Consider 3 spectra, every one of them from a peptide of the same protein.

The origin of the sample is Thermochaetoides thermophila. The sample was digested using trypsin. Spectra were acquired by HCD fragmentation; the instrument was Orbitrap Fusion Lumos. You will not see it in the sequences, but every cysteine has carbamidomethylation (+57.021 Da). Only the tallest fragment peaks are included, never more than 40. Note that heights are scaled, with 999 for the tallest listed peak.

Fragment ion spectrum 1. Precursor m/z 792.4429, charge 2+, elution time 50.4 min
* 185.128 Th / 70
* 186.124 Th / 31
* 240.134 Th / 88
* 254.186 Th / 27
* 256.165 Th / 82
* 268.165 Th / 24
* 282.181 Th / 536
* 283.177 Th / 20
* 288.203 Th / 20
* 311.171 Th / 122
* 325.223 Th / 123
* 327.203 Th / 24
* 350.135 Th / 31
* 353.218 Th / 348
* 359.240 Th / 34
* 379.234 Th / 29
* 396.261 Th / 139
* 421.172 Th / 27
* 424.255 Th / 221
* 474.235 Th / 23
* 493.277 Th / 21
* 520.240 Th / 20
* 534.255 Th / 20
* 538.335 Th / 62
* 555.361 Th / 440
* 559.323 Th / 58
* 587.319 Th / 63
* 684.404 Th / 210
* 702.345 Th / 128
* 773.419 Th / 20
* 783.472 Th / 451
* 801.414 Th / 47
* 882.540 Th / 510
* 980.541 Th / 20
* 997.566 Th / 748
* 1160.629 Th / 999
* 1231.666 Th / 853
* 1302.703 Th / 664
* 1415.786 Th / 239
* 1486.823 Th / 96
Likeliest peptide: PALAAYDVVEPVALR
Estimated confidence: 99%
Competing matches: none in contention
Matched peaks: 185.128 -> AL internal | 254.186 -> a3 | 256.165 -> ALA internal | 268.165 -> PVA internal | 282.181 -> b3 | 288.203 -> y2 | 325.223 -> a4 | 327.203 -> ALAA internal | 350.135 -> AYD internal | 353.218 -> b4 | 359.240 -> y3 | 396.261 -> a5 | 421.172 -> AAYD internal | 424.255 -> b5 | 538.335 -> y5-NH3 | 555.361 -> y5 | 559.323 -> a6 | 587.319 -> b6 | 684.404 -> y6 | 702.345 -> b7 | 773.419 -> a8 | 783.472 -> y7 | 801.414 -> b8 | 882.540 -> y8 | 980.541 -> y9-NH3 | 997.566 -> y9 | 1160.629 -> y10 | 1231.666 -> y11 | 1302.703 -> y12 | 1415.786 -> y13 | 1486.823 -> y14

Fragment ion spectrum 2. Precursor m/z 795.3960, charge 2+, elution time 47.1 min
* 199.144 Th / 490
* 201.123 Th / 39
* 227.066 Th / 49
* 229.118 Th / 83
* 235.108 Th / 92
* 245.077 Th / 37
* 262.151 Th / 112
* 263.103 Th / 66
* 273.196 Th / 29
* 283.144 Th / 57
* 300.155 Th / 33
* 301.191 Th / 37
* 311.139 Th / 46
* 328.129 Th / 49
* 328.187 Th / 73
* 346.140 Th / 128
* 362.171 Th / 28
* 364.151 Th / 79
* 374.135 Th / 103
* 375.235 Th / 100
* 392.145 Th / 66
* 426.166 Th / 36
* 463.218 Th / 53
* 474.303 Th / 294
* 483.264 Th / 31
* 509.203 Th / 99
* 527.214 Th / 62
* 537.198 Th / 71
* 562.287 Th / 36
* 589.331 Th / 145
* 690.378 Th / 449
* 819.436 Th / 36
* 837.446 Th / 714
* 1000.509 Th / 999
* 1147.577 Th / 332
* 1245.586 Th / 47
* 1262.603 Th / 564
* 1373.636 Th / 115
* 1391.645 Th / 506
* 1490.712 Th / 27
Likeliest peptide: VVEN(+0.98)FYFTDVISR
Estimated confidence: 99%
Competing matches: none in contention
Matched peaks: 199.144 -> b2 | 201.123 -> IS internal | 227.066 -> EN(+0.98)-H2O internal | 229.118 -> VE internal | 235.108 -> N(+0.98)F-CO internal | 245.077 -> EN(+0.98) internal | 262.151 -> y2 | 263.103 -> N(+0.98)F internal | 283.144 -> FY-CO internal | 311.139 -> FY internal | 328.187 -> b3 | 346.140 -> FTD-H2O internal | 364.151 -> FTD internal | 374.135 -> EN(+0.98)F-H2O internal | 375.235 -> y3 | 392.145 -> EN(+0.98)F internal | 426.166 -> N(+0.98)FY internal | 463.218 -> FTDV internal | 474.303 -> y4 | 527.214 -> YFTD internal | 589.331 -> y5 | 690.378 -> y6 | 819.436 -> y7-H2O | 837.446 -> y7 | 1000.509 -> y8 | 1147.577 -> y9 | 1245.586 -> y10-NH3 | 1262.603 -> y10 | 1373.636 -> y11-H2O | 1391.645 -> y11 | 1490.712 -> y12

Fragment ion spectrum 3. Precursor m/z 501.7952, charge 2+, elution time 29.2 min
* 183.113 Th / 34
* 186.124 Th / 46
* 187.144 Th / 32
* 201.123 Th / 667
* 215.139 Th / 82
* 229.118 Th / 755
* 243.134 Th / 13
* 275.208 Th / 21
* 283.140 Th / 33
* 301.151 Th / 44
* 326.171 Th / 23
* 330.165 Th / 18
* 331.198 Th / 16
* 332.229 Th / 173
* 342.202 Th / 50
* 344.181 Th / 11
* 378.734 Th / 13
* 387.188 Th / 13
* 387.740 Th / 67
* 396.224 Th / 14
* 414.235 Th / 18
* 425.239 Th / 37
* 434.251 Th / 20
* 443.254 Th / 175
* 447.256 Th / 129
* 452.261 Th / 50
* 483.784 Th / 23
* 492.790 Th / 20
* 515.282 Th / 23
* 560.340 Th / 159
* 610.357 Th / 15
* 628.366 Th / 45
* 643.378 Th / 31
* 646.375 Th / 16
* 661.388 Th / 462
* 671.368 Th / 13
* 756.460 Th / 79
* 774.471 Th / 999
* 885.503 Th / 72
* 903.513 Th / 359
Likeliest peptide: VELTIDGKK
Estimated confidence: 99%
Competing matches: none in contention
Matched peaks: 186.124 -> GK internal | 187.144 -> LT-CO internal | 201.123 -> a2 | 215.139 -> LT internal | 229.118 -> b2 | 243.134 -> EL internal | 275.208 -> y2 | 301.151 -> DGK internal | 326.171 -> ELT-H2O internal | 330.165 -> TID internal | 331.198 -> y6^2 | 332.229 -> y3 | 342.202 -> b3 | 344.181 -> ELT internal | 378.734 -> y7-H2O^2 | 387.188 -> TIDG internal | 387.740 -> y7^2 | 414.235 -> IDGK internal | 425.239 -> b4-H2O | 443.254 -> b4 | 447.256 -> y4 | 452.261 -> y8^2 | 492.790 -> precursor-H2O^2 | 560.340 -> y5 | 643.378 -> y6-H2O | 661.388 -> y6 | 756.460 -> y7-H2O | 774.471 -> y7 | 885.503 -> y8-H2O | 903.513 -> y8

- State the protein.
  NADH-ubiquinone oxidoreductase 78 kDa subunit, mitochondrial (CTHT_0005960, G0RYA1, Chaetomium thermophilum).

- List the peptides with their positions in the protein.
  VELTIDGKK (41-49), PALAAYDVVEPVALR (661-675), VVENFYFTDVISR (699-711).

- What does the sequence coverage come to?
  The peptides include 37 of the 750 residues of the protein (5%).